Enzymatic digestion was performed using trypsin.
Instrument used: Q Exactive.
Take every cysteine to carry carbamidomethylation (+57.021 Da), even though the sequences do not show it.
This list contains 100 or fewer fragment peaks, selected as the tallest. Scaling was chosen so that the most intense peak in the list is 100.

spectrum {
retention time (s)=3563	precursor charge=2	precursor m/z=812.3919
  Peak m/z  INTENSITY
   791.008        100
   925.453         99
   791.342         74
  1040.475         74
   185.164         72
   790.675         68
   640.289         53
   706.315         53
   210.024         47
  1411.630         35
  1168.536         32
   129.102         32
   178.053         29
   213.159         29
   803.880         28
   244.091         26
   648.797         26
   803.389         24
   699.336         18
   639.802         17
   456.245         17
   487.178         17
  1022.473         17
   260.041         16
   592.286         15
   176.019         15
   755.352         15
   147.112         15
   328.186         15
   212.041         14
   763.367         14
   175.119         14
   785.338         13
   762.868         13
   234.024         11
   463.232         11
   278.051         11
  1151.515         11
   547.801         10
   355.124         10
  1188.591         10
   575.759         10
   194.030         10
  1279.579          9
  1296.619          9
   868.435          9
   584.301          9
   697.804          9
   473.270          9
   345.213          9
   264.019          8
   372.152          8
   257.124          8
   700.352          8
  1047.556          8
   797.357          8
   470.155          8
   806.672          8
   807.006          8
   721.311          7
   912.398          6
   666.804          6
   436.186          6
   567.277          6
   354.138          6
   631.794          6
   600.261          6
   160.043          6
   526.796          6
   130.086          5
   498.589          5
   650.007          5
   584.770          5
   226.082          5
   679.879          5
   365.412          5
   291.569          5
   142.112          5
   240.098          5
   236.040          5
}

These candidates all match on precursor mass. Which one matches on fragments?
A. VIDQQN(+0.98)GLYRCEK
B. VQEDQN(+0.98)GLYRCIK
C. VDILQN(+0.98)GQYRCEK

A, sequence VIDQQN(+0.98)GLYRCEK. b and y ions with a match: 21 for A, 3 for B and 9 for C.

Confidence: 0.99
Peak identities: 925.45 y_7, 1040.48 y_8, 185.16 a_2, 640.29 y_10-NH3++, 706.32 y_11++, 1411.63 y_11, 1168.54 y_9, 129.10 y_1-H2O, 213.16 b_2, 803.88 prec-NH3++, 244.09 internal-DQ, 648.80 y_10++, 803.39 prec-H2O++, 699.34 b_6, 639.80 y_10-H2O++, 456.25 b_4, 487.18 internal-DQQN(+0.98), 1022.47 y_8-H2O, 592.29 y_4, 755.35 y_5, 147.11 y_1, 328.19 b_3, 763.37 y_12++ isotope, 762.87 y_12++, 463.23 y_7++, 1151.52 y_9-NH3, 1188.59 b_10, 575.76 y_9-H2O++, 1279.58 y_10-NH3, 1296.62 y_10, 868.44 y_6, 584.30 b_5, 697.80 y_11-NH3++, 372.15 internal-DQQ, 257.12 internal-QQ, 436.19 y_3, 567.28 b_5-NH3, 130.09 y_1-NH3, 584.77 y_9++